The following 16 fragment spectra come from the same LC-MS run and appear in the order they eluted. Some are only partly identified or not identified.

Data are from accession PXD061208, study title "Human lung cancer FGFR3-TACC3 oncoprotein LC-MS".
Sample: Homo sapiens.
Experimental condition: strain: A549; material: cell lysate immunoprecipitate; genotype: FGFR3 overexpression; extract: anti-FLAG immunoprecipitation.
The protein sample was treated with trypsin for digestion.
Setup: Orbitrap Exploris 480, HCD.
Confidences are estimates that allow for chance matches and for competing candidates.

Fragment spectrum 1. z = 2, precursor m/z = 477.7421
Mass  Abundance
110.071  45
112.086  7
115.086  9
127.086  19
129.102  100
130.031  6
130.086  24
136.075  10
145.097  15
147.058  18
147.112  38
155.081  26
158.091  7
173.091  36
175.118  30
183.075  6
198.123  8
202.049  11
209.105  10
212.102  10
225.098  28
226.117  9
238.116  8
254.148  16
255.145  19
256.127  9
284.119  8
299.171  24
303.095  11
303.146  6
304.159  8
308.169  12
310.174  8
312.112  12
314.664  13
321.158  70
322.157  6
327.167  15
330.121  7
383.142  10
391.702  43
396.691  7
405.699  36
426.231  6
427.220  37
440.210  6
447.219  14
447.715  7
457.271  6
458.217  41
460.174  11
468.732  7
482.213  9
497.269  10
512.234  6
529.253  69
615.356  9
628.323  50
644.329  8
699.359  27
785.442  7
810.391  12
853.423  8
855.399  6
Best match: TAT[-18.0106]AVAHC[+71.0371]K
Conf.: tentative, 40%
Could also be: -
Marked peaks:
110.071  imm(H)
129.102  y(1)-H2O
130.086  y(1)-NH3
145.097  a(2)
147.112  y(1)
155.081  b(2)-H2O
173.091  b(2)
226.117  int. AT[-18.0106]A
238.116  b(3)-H2O
254.148  int. T[-18.0106]AV
256.127  b(3)
284.119  int. HC[+71.0371]-CO
299.171  a(4)
303.146  y(2)-H2O
308.169  int. VAH
312.112  int. HC[+71.0371]
314.664  y(5)^2+
321.158  y(2)
327.167  b(4)
391.702  y(7)^2+
426.231  b(5)
427.220  y(8)^2+
458.217  y(3)
482.213  int. VAHC[+71.0371]
497.269  b(6)
529.253  y(4)
628.323  y(5)
699.359  y(6)

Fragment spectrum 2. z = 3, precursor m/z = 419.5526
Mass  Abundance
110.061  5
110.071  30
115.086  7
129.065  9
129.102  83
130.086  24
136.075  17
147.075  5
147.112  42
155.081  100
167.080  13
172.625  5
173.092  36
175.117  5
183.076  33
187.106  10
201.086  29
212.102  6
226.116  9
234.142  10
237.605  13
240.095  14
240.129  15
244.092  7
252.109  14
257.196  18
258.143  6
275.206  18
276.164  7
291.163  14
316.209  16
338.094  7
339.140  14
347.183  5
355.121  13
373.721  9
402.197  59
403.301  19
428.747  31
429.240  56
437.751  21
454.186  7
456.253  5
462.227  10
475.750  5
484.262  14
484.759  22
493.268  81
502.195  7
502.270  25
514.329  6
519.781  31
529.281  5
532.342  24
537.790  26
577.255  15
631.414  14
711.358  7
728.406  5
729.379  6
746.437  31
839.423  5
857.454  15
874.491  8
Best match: EAAE[Dehydrated]QDVEKKK
Conf.: tentative, 60%
Could also be: E[Dehydrated]AAEQDVEKKK (doubtful, 25%)
The doubt is over which residue is modified.
Marked peaks for the leading candidate:
129.102  y(1)-H2O
130.086  y(1)-NH3
147.112  y(1)
173.092  a(2)
183.076  b(2)-H2O
201.086  b(2)
212.102  int. E[Dehydrated]Q-CO
240.095  int. E[Dehydrated]Q
244.092  int. QD
257.196  y(2)-H2O
258.143  int. EK
275.206  y(2)
316.209  y(5)^2+
355.121  int. E[Dehydrated]QD
373.721  y(6)^2+
403.301  y(3)
428.747  y(7)-H2O^2+
429.240  y(7)-NH3^2+
437.751  y(7)^2+
484.262  y(8)-H2O^2+
484.759  y(8)-NH3^2+
493.268  y(8)^2+
514.329  y(4)-H2O
519.781  y(9)-H2O^2+
532.342  y(4)
631.414  y(5)
746.437  y(6)
874.491  y(7)

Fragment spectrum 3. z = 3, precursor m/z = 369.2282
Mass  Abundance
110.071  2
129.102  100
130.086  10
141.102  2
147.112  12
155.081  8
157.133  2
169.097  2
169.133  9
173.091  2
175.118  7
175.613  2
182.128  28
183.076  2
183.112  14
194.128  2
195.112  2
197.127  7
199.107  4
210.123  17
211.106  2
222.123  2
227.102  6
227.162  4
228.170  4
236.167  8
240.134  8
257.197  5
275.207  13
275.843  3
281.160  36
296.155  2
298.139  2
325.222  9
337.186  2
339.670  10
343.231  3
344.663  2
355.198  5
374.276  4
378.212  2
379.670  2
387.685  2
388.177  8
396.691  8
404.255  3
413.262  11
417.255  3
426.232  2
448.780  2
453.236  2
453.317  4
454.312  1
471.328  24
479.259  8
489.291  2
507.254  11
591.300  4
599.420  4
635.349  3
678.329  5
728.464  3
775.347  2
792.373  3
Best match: no reliable match

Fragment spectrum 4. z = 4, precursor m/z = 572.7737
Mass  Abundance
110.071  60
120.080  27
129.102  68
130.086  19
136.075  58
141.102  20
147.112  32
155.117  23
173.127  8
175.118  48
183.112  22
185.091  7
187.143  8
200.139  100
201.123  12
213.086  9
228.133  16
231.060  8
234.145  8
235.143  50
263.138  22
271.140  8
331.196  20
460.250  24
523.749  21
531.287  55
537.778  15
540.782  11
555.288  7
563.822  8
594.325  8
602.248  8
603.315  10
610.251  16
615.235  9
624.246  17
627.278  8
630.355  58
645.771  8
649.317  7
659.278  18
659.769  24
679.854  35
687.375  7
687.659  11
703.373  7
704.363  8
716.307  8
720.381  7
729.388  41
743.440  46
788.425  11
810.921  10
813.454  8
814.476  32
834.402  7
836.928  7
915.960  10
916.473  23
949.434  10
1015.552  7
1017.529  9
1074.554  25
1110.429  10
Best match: NIDDGTSDRPYSH[Oxidation]ALVAGIDR
Conf.: tentative, 40%
Could also be: NIDDGTSDRP[Oxidation]YSHALVAGIDR (doubtful, 30%)
The doubt is over which residue is modified.
Marked peaks for the leading candidate:
110.071  imm(H)
136.075  imm(Y)
175.118  y(1)
200.139  a(2)
228.133  b(2)
231.060  int. DD
460.250  y(4)
531.287  y(5)
630.355  y(6)
649.317  y(18)^3+
687.659  y(19)^3+
743.440  y(7)
814.476  y(8)
836.928  y(15)^2+
915.960  y(17)^2+

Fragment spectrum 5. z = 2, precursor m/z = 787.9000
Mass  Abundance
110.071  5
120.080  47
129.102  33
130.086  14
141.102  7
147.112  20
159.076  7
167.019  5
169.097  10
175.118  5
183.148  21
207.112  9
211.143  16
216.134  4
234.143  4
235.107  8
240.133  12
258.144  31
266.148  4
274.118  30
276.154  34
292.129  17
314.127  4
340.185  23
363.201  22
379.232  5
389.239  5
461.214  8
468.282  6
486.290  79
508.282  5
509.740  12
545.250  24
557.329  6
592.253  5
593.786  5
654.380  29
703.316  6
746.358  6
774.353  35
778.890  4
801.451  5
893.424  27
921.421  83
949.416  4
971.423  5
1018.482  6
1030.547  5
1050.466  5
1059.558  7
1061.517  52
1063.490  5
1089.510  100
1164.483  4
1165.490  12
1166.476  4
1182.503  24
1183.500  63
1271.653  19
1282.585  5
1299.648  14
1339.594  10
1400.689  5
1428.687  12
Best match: C[+71.0371]RVN[+0.9840]SAAFPAPIEK
Conf.: fairly confident, 90%
Could also be: -
Marked peaks:
120.080  imm(F)
129.102  y(1)-H2O
130.086  y(1)-NH3
141.102  int. PA-CO
147.112  y(1)
159.076  int. SA
169.097  int. PA
183.148  int. PI-CO
211.143  int. PI
258.144  y(2)-H2O
266.148  int. PAP
276.154  y(2)
314.127  b(2)-NH3
340.185  int. PIE
379.232  int. PAPI
389.239  y(3)
461.214  b(8)^2+
468.282  y(4)-H2O
486.290  y(4)
509.740  b(9)^2+
545.250  b(4)
557.329  y(5)
593.786  b(11)^2+
654.380  y(6)
703.316  b(6)
746.358  a(7)
774.353  b(7)
778.890  parent-H2O^2+
801.451  y(7)
893.424  a(8)
921.421  b(8)
1018.482  b(9)
1030.547  y(10)
1061.517  a(10)
1089.510  b(10)
1271.653  a(12)
1299.648  b(12)
1400.689  a(13)
1428.687  b(13)

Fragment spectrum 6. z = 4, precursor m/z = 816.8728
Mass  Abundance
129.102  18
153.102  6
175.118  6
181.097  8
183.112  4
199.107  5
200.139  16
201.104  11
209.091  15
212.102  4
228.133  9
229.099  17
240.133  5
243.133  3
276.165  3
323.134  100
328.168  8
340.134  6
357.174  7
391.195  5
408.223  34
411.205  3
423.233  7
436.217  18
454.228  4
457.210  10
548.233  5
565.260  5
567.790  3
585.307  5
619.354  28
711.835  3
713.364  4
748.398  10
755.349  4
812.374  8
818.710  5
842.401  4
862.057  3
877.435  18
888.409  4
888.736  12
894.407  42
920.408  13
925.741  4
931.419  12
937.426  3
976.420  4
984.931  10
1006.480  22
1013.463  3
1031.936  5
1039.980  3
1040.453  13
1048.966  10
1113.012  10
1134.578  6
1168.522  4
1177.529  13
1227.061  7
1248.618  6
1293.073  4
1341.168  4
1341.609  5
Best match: EPNLEPMVEKQESENSC[+71.0371]NKEEEPVFTR with an M+1 precursor
Conf.: fairly confident, 90%
Could also be: -
Marked peaks:
175.118  y(1)
199.107  a(2)
200.139  int. NL-CO
201.104  int. PM-CO
209.091  b(2)-H2O
212.102  int. PN
228.133  int. NL
229.099  int. PM
243.133  int. LE
276.165  y(2)
323.134  b(3)-H2O
328.168  int. PMV
357.174  int. NLE
423.233  y(3)
436.217  b(4)-H2O
454.228  b(4)
457.210  int. EPMV
565.260  b(5)-H2O
567.790  y(9)^2+
585.307  int. PMVEK
619.354  y(5)
711.835  y(11)^2+
713.364  int. PMVEKQ
748.398  y(6)
755.349  y(12)^2+
812.374  y(13)^2+
862.057  y(21)^3+
877.435  y(7)
894.407  y(22)^3+
920.408  y(15)^2+
937.426  y(23)^3+
976.420  y(16)-NH3^2+
984.931  y(16)^2+
1006.480  y(8)
1040.453  y(17)-NH3^2+
1048.966  y(17)^2+
1113.012  y(18)^2+
1134.578  y(9)
1168.522  y(19)-H2O^2+
1177.529  y(19)^2+
1227.061  y(20)^2+
1248.618  y(10)

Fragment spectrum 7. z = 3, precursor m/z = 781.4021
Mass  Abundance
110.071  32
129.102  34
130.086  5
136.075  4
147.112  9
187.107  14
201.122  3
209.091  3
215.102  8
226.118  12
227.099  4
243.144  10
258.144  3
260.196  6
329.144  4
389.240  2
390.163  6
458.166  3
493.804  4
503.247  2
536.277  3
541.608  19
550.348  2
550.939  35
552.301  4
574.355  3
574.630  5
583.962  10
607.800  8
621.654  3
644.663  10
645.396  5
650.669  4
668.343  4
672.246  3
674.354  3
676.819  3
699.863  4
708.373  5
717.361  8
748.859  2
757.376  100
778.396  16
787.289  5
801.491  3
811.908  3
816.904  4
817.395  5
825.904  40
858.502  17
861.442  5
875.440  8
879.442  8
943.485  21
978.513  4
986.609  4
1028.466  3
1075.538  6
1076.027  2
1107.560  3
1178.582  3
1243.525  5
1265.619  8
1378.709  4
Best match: DVNKPGC[+71.0371]EVDDLKGGVAGGSILK
Conf.: fairly confident, 90%
Could also be: -
Marked peaks:
129.102  y(1)-H2O
130.086  y(1)-NH3
147.112  y(1)
187.107  a(2)
215.102  b(2)
260.196  y(2)
329.144  b(3)
493.804  y(11)^2+
536.277  b(5)-H2O
550.348  y(12)^2+
574.355  y(6)
645.396  y(7)
801.491  y(9)
858.502  y(10)
943.485  y(19)^2+
986.609  y(11)
1243.525  b(11)

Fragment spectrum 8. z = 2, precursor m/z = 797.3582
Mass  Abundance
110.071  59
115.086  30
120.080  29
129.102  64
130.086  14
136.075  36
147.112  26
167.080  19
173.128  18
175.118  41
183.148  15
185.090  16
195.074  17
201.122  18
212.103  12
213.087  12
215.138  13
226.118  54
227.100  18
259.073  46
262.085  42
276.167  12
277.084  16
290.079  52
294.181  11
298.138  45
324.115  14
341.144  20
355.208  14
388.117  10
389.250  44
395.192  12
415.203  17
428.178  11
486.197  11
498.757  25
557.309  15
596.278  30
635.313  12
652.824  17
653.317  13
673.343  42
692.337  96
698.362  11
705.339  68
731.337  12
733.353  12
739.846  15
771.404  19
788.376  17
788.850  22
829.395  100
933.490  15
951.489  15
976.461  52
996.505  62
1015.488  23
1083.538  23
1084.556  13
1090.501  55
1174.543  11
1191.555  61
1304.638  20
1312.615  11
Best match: N[+0.9840]C[+71.0371]LTNFHGMDLTR
Conf.: fairly confident, 90%
Could also be: -
Marked peaks:
110.071  imm(H)
120.080  imm(F)
175.118  y(1)
215.138  int. LT
262.085  a(2)
276.167  y(2)
290.079  b(2)
389.250  y(3)
415.203  y(7)^2+
486.197  b(4)-H2O
596.278  y(10)^2+
635.313  y(5)
652.824  y(11)^2+
692.337  y(6)
731.337  y(12)-NH3^2+
739.846  y(12)^2+
788.850  parent-NH3^2+
829.395  y(7)
976.461  y(8)
1090.501  y(9)
1191.555  y(10)
1304.638  y(11)

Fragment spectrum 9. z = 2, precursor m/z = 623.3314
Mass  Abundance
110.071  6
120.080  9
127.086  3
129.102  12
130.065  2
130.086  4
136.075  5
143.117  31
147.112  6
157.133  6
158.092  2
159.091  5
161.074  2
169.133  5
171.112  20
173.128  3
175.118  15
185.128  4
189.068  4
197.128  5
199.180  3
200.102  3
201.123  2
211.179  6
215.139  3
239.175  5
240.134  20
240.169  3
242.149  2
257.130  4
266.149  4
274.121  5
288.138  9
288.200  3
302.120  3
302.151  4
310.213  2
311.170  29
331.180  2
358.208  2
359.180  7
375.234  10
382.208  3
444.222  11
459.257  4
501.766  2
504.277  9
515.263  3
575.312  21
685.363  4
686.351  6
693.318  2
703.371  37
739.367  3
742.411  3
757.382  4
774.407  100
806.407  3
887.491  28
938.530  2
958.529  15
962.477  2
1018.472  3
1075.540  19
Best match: LC[+71.0371]AIAQAESLR
Conf.: fairly confident, 90%
Could also be: -
Marked peaks:
157.133  int. AI-CO
158.092  y(1)-NH3
173.128  int. SL-CO
175.118  y(1)
185.128  int. AI
200.102  int. AQ
201.123  int. SL
288.138  b(2)
288.200  y(2)
331.180  a(3)
358.208  y(3)-NH3
375.234  y(3)
504.277  y(4)
575.312  y(5)
685.363  y(6)-H2O
686.351  y(6)-NH3
703.371  y(6)
757.382  y(7)-NH3
774.407  y(7)
887.491  y(8)
958.529  y(9)

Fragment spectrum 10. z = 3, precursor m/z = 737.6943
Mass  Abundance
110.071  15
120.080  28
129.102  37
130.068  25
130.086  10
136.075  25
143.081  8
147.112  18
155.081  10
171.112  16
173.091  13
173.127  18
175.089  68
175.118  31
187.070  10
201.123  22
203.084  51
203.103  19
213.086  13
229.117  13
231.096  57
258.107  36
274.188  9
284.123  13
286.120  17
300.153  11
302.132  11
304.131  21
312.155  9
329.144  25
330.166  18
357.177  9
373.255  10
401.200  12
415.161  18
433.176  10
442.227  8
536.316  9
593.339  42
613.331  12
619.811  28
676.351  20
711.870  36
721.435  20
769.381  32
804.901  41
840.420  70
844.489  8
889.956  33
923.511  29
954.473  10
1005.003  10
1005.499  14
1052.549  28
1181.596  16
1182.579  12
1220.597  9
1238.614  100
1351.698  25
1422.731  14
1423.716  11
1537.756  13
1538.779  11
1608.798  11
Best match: MATEVAADALGEEW[Oxidation]KGYVVR
Conf.: fairly confident, 90%
Could also be: -
Marked peaks:
136.075  imm(Y)
143.081  int. AA
155.081  int. AT-H2O
171.112  int. VA
173.091  int. AT
175.089  a(2)
175.118  y(1)
187.070  int. AD
201.123  int. EV-CO
203.084  b(2)
203.103  int. TE-CO
213.086  int. TE-H2O
229.117  int. EV
231.096  int. TE
258.107  int. AAD
274.188  y(2)
284.123  int. ATE-H2O
286.120  b(3)-H2O
300.153  int. EVA
302.132  int. ATE
304.131  b(3)
312.155  int. TEV-H2O
329.144  int. AADA
330.166  int. TEV
357.177  int. VAAD
373.255  y(3)
401.200  int. ATEV
415.161  b(4)-H2O
433.176  b(4)
536.316  y(4)
593.339  y(5)
619.811  y(10)^2+
676.351  y(11)^2+
711.870  y(12)^2+
721.435  y(6)
769.381  y(13)^2+
804.901  y(14)^2+
840.420  y(15)^2+
889.956  y(16)^2+
923.511  y(7)
954.473  y(17)^2+
1005.003  y(18)^2+
1005.499  y(18)^2+ isotope
1052.549  y(8)
1181.596  y(9)
1220.597  y(10)-H2O
1238.614  y(10)
1351.698  y(11)
1422.731  y(12)
1537.756  y(13)
1608.798  y(14)

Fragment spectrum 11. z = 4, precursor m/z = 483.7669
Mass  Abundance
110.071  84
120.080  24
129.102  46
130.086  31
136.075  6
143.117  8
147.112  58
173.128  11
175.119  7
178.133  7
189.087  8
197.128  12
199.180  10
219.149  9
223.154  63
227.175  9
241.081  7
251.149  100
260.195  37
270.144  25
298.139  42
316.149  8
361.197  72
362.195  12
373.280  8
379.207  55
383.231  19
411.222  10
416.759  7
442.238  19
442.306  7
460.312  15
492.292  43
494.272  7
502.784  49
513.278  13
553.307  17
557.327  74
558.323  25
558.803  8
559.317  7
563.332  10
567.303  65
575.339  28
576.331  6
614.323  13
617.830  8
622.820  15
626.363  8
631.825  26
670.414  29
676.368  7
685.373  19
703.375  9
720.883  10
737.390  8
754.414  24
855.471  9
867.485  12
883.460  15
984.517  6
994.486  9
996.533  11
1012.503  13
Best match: HLQLAIRGDEELD[Dehydrated]SLIK
Conf.: leaning, 75%
Could also be: HLQLAIRGDEELDS[Dehydrated]LIK (doubtful, 5%); HLQLAIRGDEE[Dehydrated]LDSLIK (doubtful, 5%)
The doubt is over which residue is modified.
Marked peaks for the leading candidate:
110.071  imm(H)
129.102  y(1)-H2O
130.086  y(1)-NH3
147.112  y(1)
199.180  int. LI-CO
223.154  a(2)
227.175  int. LI
251.149  b(2)
260.195  y(2)
298.139  int. LD[Dehydrated]S
361.197  b(3)-H2O
373.280  y(3)
379.207  b(3)
411.222  int. LD[Dehydrated]SL
416.759  b(7)^2+
442.238  int. IRGD
442.306  y(4)-H2O
460.312  y(4)
492.292  b(4)
494.272  b(9)-NH3^2+
502.784  b(9)^2+
557.327  y(5)
563.332  b(5)
567.303  b(10)^2+
622.820  b(11)-H2O^2+
631.825  b(11)^2+
670.414  y(6)
676.368  y(12)-H2O^2+
685.373  y(12)^2+
720.883  y(13)^2+

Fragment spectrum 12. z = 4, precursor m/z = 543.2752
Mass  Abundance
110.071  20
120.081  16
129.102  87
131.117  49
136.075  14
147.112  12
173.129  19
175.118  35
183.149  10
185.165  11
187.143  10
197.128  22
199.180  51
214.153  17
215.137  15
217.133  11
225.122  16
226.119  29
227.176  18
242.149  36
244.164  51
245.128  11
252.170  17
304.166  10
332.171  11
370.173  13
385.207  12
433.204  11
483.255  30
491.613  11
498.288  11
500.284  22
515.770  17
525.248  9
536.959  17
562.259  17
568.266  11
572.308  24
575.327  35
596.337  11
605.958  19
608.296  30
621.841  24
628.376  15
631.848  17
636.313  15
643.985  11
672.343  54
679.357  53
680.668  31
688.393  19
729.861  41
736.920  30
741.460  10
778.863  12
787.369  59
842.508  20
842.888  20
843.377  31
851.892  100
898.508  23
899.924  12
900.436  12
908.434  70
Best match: LQLLEDDKENRYW[Dioxidation]IFR
Conf.: leaning, 80%
Could also be: -
Marked peaks:
120.081  imm(F)
136.075  imm(Y)
175.118  y(1)
214.153  a(2)
225.122  b(2)-NH3
242.149  b(2)
525.248  y(11)^3+
568.266  y(12)^3+
605.958  y(13)^3+
608.296  y(8)^2+
636.313  y(4)-NH3
672.343  y(9)^2+
729.861  y(10)^2+
778.863  y(11)-NH3^2+
787.369  y(11)^2+
842.888  y(12)-H2O^2+
843.377  y(12)-NH3^2+
851.892  y(12)^2+
899.924  y(13)-NH3^2+
908.434  y(13)^2+

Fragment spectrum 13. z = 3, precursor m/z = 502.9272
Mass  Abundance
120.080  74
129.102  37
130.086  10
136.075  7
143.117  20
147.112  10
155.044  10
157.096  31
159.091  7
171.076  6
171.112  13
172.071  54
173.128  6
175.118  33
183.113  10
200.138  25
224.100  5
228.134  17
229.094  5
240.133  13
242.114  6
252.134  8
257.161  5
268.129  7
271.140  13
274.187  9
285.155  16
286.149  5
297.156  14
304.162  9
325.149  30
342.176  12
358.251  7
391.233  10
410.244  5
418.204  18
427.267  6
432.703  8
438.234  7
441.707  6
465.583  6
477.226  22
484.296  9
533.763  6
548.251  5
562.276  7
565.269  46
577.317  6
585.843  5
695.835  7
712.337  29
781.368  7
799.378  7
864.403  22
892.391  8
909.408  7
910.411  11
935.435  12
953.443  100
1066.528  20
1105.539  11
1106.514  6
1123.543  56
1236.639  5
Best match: VGNLGLAT[Dehydrated]SFFNER
Conf.: tentative, 60%
Could also be: VGNLGLATS[Dehydrated]FFNER (doubtful, 25%)
The doubt is over which residue is modified.
Marked peaks for the leading candidate:
120.080  imm(F)
129.102  a(2)
143.117  int. LG-CO
157.096  b(2)
171.076  int. T[Dehydrated]S
171.112  int. LG
172.071  int. GN
175.118  y(1)
200.138  int. NL-CO
224.100  int. AT[Dehydrated]S-H2O
228.134  int. NL
242.114  int. AT[Dehydrated]S
271.140  b(3)
285.155  int. GNL
286.149  y(2)-H2O
304.162  y(2)
342.176  int. GNLG
418.204  y(3)
432.703  y(7)-H2O^2+
441.707  y(7)^2+
477.226  y(8)^2+
533.763  y(9)^2+
548.251  y(4)-NH3
562.276  y(10)^2+
565.269  y(4)
695.835  y(13)-NH3^2+
712.337  y(5)
781.368  y(6)-H2O
799.378  y(6)
864.403  y(7)-H2O
935.435  y(8)-H2O
953.443  y(8)
1066.528  y(9)
1105.539  y(10)-H2O
1106.514  y(10)-NH3
1123.543  y(10)
1236.639  y(11)

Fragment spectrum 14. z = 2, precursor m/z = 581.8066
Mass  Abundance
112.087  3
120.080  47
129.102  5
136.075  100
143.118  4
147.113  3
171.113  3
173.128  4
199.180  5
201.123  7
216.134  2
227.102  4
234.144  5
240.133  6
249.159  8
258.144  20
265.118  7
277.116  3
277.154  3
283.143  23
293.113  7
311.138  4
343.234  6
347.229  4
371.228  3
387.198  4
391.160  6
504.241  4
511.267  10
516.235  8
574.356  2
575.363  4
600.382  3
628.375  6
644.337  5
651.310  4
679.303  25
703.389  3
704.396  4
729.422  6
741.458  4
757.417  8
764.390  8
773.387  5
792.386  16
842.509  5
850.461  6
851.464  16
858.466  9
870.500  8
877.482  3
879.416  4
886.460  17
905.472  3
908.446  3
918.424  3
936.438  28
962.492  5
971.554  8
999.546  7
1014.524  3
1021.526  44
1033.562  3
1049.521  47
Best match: ISGLIYEET[Dehydrated]R
Conf.: tentative, 50%
Could also be: ISGLIYEE[Dehydrated]TR (doubtful, 25%); ISGLIYE[Dehydrated]ETR (doubtful, 10%)
The doubt is over which residue is modified.
Marked peaks for the leading candidate:
112.087  imm(R-NH3)
136.075  imm(Y)
173.128  a(2)
201.123  b(2)
240.133  b(3)-H2O
258.144  b(3)
343.234  a(4)
371.228  b(4)
387.198  y(3)
516.235  y(4)
679.303  y(5)
792.386  y(6)
962.492  y(8)
1049.521  y(9)

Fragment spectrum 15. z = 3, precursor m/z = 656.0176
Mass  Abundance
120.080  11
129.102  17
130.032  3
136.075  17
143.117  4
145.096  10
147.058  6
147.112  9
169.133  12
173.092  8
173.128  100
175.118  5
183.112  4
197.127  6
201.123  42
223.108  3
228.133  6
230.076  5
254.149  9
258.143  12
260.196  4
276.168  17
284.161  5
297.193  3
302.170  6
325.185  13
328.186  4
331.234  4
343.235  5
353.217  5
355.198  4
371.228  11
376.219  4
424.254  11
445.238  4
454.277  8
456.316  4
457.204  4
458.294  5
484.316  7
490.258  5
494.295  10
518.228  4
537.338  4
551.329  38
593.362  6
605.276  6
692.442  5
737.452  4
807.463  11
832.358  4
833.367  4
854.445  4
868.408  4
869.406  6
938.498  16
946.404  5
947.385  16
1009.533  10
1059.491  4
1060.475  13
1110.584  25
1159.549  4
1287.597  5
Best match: ISLGLPVGAVINC[+71.0371]AD[-18.0106]NTGAK
Conf.: doubtful, 30%
Could also be: -
Marked peaks:
129.102  y(1)-H2O
147.112  y(1)
173.128  a(2)
183.112  b(2)-H2O
201.123  b(2)
228.133  int. VGA
254.149  int. PVG
258.143  y(3)-NH3
325.185  int. PVGA
343.235  a(4)
353.217  b(4)-H2O
371.228  b(4)
376.219  y(4)
424.254  int. PVGAV
456.316  a(5)
484.316  b(5)
490.258  y(5)
537.338  int. PVGAVI
737.452  b(8)
832.358  y(8)
946.404  y(9)
1059.491  y(10)

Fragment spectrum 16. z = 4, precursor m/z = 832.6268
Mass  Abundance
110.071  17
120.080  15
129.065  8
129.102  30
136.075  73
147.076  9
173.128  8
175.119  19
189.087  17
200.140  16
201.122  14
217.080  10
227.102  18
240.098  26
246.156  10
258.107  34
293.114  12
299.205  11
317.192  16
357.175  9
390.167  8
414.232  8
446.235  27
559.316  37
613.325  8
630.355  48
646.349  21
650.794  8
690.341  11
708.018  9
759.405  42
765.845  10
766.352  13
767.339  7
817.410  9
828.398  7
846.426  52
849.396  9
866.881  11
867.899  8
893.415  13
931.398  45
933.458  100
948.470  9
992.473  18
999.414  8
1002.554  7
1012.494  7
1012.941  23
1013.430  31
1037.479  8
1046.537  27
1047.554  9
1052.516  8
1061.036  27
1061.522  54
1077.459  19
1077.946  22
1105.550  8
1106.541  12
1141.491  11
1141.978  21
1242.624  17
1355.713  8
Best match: AKVDEFPLC[+71.0371]GHM[+31.9898]VSDEYEQLSSEALEAAR
Conf.: doubtful, 30%
Could also be: -
Marked peaks:
110.071  imm(H)
120.080  imm(F)
136.075  imm(Y)
173.128  int. LS-CO
175.119  y(1)
189.087  int. SE-CO
200.140  b(2)
201.122  int. LS
217.080  int. SE
240.098  int. EQ-H2O
246.156  y(2)
258.107  int. EQ
293.114  int. EY
299.205  b(3)
317.192  y(3)
414.232  b(4)
446.235  y(4)
559.316  y(5)
613.325  y(6)-NH3
630.355  y(6)
690.341  b(6)
759.405  y(7)
765.845  b(13)^2+
766.352  b(13)^2+ isotope
846.426  y(8)
866.881  b(15)^2+
931.398  b(16)^2+
933.458  y(9)
1012.941  b(17)^2+
1046.537  y(10)
1077.459  b(18)^2+
1141.491  b(19)^2+